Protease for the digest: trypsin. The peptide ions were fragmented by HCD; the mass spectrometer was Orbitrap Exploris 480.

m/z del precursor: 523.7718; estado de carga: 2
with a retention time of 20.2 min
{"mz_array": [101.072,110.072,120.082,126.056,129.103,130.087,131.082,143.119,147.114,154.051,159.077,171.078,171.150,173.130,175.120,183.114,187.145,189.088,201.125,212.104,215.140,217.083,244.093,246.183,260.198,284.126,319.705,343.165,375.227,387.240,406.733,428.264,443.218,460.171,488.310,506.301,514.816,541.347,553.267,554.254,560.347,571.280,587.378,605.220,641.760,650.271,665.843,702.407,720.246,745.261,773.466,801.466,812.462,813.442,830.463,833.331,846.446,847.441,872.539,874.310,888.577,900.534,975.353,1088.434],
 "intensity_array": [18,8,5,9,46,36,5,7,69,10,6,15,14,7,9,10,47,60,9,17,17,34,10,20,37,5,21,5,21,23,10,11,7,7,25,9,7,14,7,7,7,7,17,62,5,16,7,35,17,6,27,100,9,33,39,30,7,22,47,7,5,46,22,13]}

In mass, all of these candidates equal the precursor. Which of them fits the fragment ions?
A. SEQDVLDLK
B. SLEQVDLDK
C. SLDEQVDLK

The answer is A. Match counts for b and y ions: 9 for A, 3 for B and 4 for C.

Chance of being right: 90%
Fragment assignments: {"y(1)": 147.114, "a(2)": 189.088, "y(1)-H2O": 129.103, "y(7)": 830.463, "y(2)": 260.198, "y(1)-NH3": 130.087, "y(6)": 702.407, "b(2)": 217.083, "y(7)-NH3": 813.442, "y(4)": 488.310, "y(3)": 375.227, "immonium Q": 101.072, "y(5)": 587.378, "y(7)-H2O^2": 406.733, "y(7)-H2O": 812.462, "DVLD internal": 443.218, "b(4)": 460.171, "QDV internal": 343.165}
Likely interfering peptide: GTLRLPYVK (2+, m/z 523.82): b(2) 159.077, y(2) 246.183, b(4) 428.264, y(4) 506.301, b(5) 541.347, b(7) 801.466, y(7) 888.577, b(8) 900.534